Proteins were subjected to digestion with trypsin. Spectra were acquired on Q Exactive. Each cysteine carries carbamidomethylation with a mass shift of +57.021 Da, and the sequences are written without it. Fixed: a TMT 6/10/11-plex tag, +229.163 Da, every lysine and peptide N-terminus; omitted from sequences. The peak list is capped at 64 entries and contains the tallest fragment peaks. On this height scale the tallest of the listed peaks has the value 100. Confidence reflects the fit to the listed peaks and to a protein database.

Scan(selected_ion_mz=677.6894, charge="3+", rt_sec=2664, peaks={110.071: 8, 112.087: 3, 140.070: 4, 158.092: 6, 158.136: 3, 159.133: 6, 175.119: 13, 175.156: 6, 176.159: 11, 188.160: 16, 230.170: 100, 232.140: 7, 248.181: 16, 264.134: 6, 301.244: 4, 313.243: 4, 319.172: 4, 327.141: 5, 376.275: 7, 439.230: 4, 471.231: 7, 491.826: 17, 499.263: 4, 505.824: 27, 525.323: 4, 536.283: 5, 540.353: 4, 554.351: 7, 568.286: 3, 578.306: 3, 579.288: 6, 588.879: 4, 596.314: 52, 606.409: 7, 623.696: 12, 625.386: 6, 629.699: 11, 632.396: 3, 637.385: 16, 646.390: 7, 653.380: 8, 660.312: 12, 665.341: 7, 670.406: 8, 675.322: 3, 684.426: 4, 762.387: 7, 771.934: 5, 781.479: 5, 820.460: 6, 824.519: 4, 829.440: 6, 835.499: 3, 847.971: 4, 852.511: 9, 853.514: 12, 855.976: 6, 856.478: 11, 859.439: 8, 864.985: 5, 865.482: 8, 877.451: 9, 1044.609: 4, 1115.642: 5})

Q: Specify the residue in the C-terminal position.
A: R, that is, arginine.

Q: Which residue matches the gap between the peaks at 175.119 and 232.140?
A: The residue matching the gap of 57.021 is glycine (G), residue mass 57.021.

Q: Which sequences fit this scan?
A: PPTQKPPS(+79.97)PPM(+15.99)SGR, confident, 99%

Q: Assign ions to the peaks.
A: 175.119 is y1 +R | 232.140 is y2 +G | 319.172 is y3 +S | 660.312 is y6 +PPM(+15.99) | 525.323 is b3 +PPT | 653.380 is b4 +Q | 505.824 is b5 2+ +K | 554.351 is b6 2+ +P | 158.092 is y1-NH3 | 499.263 is y5-CH4SO | 596.314 is y6-CH4SO | 637.385 is b8-H3PO4 2+ | 625.386 is a4 | 112.087 is imm R-NH3 | 230.170 is whole tag